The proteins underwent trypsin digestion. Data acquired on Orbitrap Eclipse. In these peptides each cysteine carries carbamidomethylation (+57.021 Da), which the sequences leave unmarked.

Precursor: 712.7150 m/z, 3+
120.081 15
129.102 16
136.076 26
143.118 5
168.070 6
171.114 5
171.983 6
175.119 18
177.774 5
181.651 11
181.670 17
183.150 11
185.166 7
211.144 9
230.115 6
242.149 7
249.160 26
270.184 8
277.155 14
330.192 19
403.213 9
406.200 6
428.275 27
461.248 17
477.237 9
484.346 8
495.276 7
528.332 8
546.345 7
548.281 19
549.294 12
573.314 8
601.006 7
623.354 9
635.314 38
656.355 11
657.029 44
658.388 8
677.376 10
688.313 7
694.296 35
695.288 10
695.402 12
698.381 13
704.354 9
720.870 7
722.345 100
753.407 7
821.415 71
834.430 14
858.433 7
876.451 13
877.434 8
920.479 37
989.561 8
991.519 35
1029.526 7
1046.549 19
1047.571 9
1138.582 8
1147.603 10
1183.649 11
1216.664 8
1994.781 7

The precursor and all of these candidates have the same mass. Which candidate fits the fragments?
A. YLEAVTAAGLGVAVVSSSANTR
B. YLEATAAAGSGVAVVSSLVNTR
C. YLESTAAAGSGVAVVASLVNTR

Answer: A

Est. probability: 99%
Assigned peaks:
175.119,y1
461.248,y4
548.281,y5
635.314,y6
722.345,y7
821.415,y8
920.479,y9
991.519,y10
1147.603,y12
277.155,b2
406.200,b3
477.237,b4
876.451,b9
1046.549,b11
1216.664,b13
858.433,b9-H2O
249.160,a2
143.118,int AV-CO
171.114,int AV
242.149,int AGL
270.184,int LGV
136.076,Imm-Y